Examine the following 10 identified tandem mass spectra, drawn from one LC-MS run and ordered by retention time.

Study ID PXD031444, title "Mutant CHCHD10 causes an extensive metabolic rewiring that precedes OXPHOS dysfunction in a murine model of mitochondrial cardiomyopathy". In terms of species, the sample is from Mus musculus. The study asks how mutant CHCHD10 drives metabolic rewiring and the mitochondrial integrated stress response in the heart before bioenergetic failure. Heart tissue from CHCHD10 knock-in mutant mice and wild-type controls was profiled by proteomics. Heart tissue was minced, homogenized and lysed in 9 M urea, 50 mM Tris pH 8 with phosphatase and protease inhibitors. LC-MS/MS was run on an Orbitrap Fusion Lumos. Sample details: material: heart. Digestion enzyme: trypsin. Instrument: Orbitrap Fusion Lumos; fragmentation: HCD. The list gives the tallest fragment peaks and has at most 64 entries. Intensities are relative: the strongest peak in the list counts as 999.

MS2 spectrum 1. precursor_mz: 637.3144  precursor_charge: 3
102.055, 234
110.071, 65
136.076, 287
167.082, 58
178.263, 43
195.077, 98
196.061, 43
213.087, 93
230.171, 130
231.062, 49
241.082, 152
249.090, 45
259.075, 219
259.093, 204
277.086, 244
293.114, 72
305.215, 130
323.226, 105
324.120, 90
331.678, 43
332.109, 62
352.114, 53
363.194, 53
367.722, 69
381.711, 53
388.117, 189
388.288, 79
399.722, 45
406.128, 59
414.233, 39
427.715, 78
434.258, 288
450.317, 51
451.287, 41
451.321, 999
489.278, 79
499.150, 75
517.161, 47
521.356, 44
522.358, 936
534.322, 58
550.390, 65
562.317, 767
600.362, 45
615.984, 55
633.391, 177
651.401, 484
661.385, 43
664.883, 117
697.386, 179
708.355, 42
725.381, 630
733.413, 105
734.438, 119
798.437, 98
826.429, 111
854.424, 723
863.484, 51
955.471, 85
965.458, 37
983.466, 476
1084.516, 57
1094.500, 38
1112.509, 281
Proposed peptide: [TMTpro]-EQYEEEM[Oxidation]EAK[TMTpro] [90%]
Precursor error: -3.1 ppm | Matched intensity: 82% | From protein: Myosin-6 (Myh6, Q02566) | Species: Mus musculus
Fragment annotation: y1 = 451.32, y2 = 522.36, y3 = 651.40, y4 = 798.44, y4++ = 399.72, b1 = 434.26, b2 = 562.32, b3 = 725.38, b4 = 854.42, b5 = 983.47, b6 = 1112.51, y3-H2O = 633.39, y4-CH4SO = 734.44, y4-CH4SO++ = 367.72, y5-CH4SO = 863.48, b3-NH3 = 708.36, b5-H2O = 965.46, b6-H2O = 1094.50, a2 = 534.32, a3 = 697.39, a4 = 826.43, a6 = 1084.52, prec-CH4SO+++ = 615.98, prec++ = 955.47, int. EE-H2O = 241.08, int. EM[Oxidation]-CO = 249.09, int. EM[Oxidation]-H2O = 259.08, int. EE = 259.09, int. EM[Oxidation] = 277.09, int. YE = 293.11, int. EEM[Oxidation]-H2O = 388.12, int. EEM[Oxidation] = 406.13, imm. E = 102.06, imm. Y = 136.08, tag ion = 305.22

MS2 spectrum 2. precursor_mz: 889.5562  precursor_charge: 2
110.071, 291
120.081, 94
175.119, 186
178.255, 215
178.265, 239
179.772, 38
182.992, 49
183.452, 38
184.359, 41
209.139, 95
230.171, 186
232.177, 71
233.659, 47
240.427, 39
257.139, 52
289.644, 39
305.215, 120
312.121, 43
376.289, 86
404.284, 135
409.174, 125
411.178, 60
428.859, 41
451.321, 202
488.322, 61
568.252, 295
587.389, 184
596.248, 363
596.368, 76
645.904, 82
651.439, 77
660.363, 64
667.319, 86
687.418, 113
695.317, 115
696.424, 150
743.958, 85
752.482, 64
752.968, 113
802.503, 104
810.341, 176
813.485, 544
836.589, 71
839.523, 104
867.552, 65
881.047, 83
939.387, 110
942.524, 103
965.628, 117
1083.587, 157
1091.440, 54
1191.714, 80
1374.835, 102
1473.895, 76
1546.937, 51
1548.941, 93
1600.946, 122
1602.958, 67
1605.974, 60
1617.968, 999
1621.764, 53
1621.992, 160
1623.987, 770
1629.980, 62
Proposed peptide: [TMTpro]-VK[TMTpro]EPEVTIVR [99%]
Precursor error: +1.1 ppm | Matched intensity: 29% | From protein: Obscurin (Obscn, A2AAJ9) | Species: Mus musculus
Fragment annotation: y1 = 175.12, y4 = 488.32, y5 = 587.39, y7 = 813.49, y8 = 942.52, y9 = 1374.84, b1 = 404.28, b2 = 836.59, b3 = 965.63, b5 = 1191.71, b5++ = 596.37, b6++ = 645.90, b7++ = 696.42, b8++ = 752.97, b9++ = 802.50, b7-H2O++ = 687.42, b8-H2O++ = 743.96, a1 = 376.29, prec-NH3++ = 881.05, tag ion = 305.22

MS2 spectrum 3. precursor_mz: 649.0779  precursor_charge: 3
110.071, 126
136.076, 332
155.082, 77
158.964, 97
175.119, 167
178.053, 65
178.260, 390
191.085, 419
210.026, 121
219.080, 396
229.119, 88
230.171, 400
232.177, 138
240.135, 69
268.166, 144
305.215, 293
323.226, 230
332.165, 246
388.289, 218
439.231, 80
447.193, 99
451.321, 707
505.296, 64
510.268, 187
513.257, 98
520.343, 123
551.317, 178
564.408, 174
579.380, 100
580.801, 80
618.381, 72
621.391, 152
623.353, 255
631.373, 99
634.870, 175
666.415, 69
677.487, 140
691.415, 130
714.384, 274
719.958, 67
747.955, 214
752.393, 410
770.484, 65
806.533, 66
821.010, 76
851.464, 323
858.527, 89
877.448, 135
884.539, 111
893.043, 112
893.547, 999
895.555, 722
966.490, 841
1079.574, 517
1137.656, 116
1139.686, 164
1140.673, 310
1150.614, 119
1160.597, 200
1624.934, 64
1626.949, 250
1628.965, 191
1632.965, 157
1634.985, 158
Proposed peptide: [TMTpro]-TTEAK[TMTpro]ELIK[TMTpro] [90%]
Precursor error: +2.1 ppm | Matched intensity: 16% | From protein: Fibrinogen gamma chain (Fgg, Q8VCM7) | Species: Mus musculus
Fragment annotation: y1 = 451.32, y2 = 564.41, y3 = 677.49, y4 = 806.53, y7++ = 719.96, y8++ = 770.48, b5 = 1139.69, b6++ = 634.87, b7++ = 691.42, b8++ = 747.96, tag ion = 305.22

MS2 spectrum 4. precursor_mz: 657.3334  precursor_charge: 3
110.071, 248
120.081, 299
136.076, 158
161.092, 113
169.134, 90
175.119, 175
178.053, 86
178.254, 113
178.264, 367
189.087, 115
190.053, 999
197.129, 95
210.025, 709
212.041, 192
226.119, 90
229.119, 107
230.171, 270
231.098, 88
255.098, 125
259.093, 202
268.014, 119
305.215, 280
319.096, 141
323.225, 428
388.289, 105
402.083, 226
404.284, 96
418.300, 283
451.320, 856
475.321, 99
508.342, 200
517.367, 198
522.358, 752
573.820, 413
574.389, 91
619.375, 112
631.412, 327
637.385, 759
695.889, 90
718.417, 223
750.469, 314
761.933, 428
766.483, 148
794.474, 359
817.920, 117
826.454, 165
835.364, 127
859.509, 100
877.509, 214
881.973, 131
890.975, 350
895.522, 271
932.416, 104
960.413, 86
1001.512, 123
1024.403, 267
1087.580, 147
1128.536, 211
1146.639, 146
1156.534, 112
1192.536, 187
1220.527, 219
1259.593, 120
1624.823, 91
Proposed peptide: [Acetyl]-M[Oxidation]EESGFREPVLDAK[TMTpro] [99%]
Precursor error: -0.2 ppm | Matched intensity: 49% | From protein: COMM domain-containing protein 6 (Commd6, Q3V4B5) | Species: Mus musculus
Fragment annotation: y1 = 451.32, y2 = 522.36, y3 = 637.39, y4 = 750.47, y10++ = 718.42, y11++ = 761.93, y12++ = 826.45, y13++ = 890.98, b1 = 190.05, b2 = 319.10, b8 = 1024.40, b10 = 1220.53, y3-H2O = 619.38, y13-H2O++ = 881.97, b2-CH4SO = 255.10, b8-CH4SO = 960.41, b10-CH4SO = 1156.53, a10 = 1192.54, int. PV-CO = 169.13, int. PV = 197.13, int. LD = 229.12, int. EE-CO = 231.10, int. EE = 259.09, imm. F = 120.08, tag ion = 305.22

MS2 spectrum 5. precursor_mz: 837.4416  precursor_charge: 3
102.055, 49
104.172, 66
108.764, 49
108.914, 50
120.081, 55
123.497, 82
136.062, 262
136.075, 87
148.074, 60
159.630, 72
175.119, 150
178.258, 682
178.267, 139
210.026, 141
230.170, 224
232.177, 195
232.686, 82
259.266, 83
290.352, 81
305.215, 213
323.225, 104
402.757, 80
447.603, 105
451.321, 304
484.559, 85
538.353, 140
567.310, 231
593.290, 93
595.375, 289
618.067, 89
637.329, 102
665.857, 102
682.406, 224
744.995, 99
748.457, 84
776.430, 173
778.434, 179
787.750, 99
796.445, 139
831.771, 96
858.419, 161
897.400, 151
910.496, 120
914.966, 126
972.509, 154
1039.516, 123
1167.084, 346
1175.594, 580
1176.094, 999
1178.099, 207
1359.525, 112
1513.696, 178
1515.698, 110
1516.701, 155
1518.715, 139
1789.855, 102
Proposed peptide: [TMTpro]-FDSGRYNLTLENNSGSK[TMTpro] [99%]
Precursor error: -1.1 ppm | Matched intensity: 26% | From protein: Titin (Ttn, A2ASS6) | Species: Mus musculus
Fragment annotation: y1 = 451.32, y2 = 538.35, y3 = 595.38, y4 = 682.41, y5 = 796.45, y6 = 910.50, y15++ = 972.51, b2 = 567.31, b13++ = 914.97, y5-H2O = 778.43, prec-NH3+++ = 831.77, imm. E = 102.06, imm. F = 120.08, imm. Y = 136.08, tag ion = 305.22

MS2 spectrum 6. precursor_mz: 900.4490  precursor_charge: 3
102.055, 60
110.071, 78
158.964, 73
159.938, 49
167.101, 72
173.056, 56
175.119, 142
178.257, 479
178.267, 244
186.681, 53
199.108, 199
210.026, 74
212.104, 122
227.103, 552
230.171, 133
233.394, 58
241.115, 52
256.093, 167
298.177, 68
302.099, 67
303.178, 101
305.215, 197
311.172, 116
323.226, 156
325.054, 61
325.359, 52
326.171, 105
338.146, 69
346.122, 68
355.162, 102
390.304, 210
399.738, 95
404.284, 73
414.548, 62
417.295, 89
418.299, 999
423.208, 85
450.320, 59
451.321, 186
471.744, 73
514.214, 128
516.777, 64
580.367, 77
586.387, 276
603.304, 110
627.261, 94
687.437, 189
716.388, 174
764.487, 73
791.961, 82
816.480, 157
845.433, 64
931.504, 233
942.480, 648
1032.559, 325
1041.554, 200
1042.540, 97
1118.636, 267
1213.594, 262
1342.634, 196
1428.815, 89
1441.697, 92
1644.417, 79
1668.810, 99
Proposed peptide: [TMTpro]-IPATEDTPEVEGDVPELYHQR [90%]
Precursor error: -5.9 ppm | Matched intensity: 62% | From protein: KIF-binding protein (Kifbp, Q6ZPU9) | Species: Mus musculus
Fragment annotation: y1 = 175.12, y2 = 303.18, y4 = 603.30, y5 = 716.39, y6 = 845.43, y6++ = 423.21, y7 = 942.48, y7++ = 471.74, y8 = 1041.55, y10 = 1213.59, y11 = 1342.63, y12 = 1441.70, b1 = 418.30, b3 = 586.39, b4 = 687.44, b5 = 816.48, b6 = 931.50, b7 = 1032.56, a1 = 390.30, int. GD = 173.06, int. TP = 199.11, int. PE = 227.10, int. EGD = 302.10, int. PEV = 326.17, int. TED = 346.12, int. PATED = 514.21, int. PEVEGD = 627.26, imm. E = 102.06, imm. H = 110.07, tag ion = 305.22

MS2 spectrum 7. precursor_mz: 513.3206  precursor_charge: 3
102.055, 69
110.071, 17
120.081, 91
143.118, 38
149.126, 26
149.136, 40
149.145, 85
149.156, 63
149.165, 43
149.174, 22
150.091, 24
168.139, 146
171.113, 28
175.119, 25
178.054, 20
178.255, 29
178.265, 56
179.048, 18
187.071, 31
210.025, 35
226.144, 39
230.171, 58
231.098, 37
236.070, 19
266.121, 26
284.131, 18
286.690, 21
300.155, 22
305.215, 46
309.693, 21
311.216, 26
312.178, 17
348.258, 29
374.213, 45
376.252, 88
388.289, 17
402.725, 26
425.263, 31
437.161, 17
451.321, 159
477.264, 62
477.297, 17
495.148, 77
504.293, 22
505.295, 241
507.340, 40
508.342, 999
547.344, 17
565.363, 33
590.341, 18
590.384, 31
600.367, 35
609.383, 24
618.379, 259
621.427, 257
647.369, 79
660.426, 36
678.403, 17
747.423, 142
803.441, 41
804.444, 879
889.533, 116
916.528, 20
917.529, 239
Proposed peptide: [TMTpro]-AELEGLLGK[TMTpro] [99%]
Precursor error: +1.8 ppm | Matched intensity: 70% | From protein: NAD(P)H pyrophosphatase NUDT13, mitochondrial (Nudt13, Q8JZU0) | Species: Mus musculus
Fragment annotation: y1 = 451.32, y2 = 508.34, y3 = 621.43, y3++ = 311.22, b1 = 376.25, b2 = 505.30, b3 = 618.38, b4 = 747.42, b5 = 804.44, b6 = 917.53, b3-H2O = 600.37, a1 = 348.26, a2 = 477.30, a3 = 590.38, a6 = 889.53, int. GL-CO = 143.12, int. GL = 171.11, int. EG = 187.07, int. LEG = 300.16, imm. E = 102.06, tag ion = 305.22

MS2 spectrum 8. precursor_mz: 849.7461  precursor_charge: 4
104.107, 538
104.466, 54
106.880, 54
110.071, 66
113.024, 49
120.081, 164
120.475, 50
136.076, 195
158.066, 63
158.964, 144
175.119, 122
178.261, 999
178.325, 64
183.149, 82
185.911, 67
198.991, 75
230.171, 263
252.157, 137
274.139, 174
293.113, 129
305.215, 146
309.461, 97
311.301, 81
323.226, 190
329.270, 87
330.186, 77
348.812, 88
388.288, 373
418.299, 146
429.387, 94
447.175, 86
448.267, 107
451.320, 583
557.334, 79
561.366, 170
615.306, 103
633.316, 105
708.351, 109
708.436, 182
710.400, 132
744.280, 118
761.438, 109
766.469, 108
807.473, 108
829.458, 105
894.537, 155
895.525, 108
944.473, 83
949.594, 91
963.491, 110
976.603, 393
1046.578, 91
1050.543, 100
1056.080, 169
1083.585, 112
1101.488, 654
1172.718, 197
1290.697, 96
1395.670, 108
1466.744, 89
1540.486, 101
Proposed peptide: [TMTpro]-ILDDSDSNTSVVQK[TMTpro]LPVPLESVK[TMTpro] [90%]
Precursor error: +5.1 ppm | Matched intensity: 21% | From protein: E3 SUMO-protein ligase RanBP2 (Ranbp2, Q9ERU9) | Species: Mus musculus
Fragment annotation: y1 = 451.32, y4 = 766.47, y6 = 976.60, y8 = 1172.72, b1 = 418.30, b4 = 761.44, b6 = 963.49, b7 = 1050.54, b14++ = 1056.08, tag ion = 305.22

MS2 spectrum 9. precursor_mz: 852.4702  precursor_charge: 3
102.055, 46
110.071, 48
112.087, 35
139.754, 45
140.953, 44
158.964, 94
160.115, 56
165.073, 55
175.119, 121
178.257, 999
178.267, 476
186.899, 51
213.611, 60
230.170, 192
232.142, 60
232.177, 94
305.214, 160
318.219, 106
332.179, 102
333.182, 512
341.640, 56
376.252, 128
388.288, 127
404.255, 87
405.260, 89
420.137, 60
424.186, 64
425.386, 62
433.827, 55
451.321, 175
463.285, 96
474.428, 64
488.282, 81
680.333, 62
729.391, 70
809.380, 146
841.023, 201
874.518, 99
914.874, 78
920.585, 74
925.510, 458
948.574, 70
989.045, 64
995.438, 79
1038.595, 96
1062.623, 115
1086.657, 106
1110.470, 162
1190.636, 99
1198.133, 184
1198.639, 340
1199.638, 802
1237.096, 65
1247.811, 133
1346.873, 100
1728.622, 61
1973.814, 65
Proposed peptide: [TMTpro]-ASGC[Carbamidomethyl]EGEDVVTLLK[TMTpro]EAIR [90%]
Precursor error: -1.3 ppm | Matched intensity: 17% | From protein: Hexokinase-2 (Hk2, O08528) | Species: Mus musculus
Fragment annotation: y1 = 175.12, y4 = 488.28, y5 = 920.59, y8 = 1247.81, y9 = 1346.87, b1 = 376.25, b2 = 463.29, b4 = 680.33, b5 = 809.38, b7 = 995.44, b8 = 1110.47, imm. E = 102.06, imm. R-NH3 = 112.09, tag ion = 305.21

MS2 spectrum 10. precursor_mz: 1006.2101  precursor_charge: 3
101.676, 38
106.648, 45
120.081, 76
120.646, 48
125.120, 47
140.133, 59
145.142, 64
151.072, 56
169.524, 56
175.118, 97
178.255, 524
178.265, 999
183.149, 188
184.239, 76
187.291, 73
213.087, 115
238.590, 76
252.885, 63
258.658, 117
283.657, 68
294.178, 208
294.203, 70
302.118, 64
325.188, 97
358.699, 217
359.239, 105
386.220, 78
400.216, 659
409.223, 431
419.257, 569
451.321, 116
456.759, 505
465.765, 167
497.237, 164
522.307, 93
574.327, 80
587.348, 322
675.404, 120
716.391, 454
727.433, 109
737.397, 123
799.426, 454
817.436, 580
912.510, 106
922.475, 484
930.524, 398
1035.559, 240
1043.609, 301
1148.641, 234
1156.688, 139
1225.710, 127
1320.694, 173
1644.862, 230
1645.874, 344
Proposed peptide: [TMTpro]-NPAETLLLSEPLNGDLLGQYSQLAR [90%]
Precursor error: -3.9 ppm | Matched intensity: 57% | From protein: Deaminated glutathione amidase (Nit1, Q8VDK1) | Species: Mus musculus
Fragment annotation: y1 = 175.12, y3 = 359.24, y5 = 574.33, y6 = 737.40, y8 = 922.48, y9 = 1035.56, y10 = 1148.64, y12 = 1320.69, y15 = 1644.86, b1 = 419.26, b3 = 587.35, b4 = 716.39, b5 = 817.44, b6 = 930.52, b7 = 1043.61, b8 = 1156.69, b5-H2O = 799.43, b6-H2O = 912.51, b9-H2O = 1225.71, int. PLN = 325.19, int. SQLA = 400.22, int. PLNGD = 497.24, y15 M+1 = 1645.87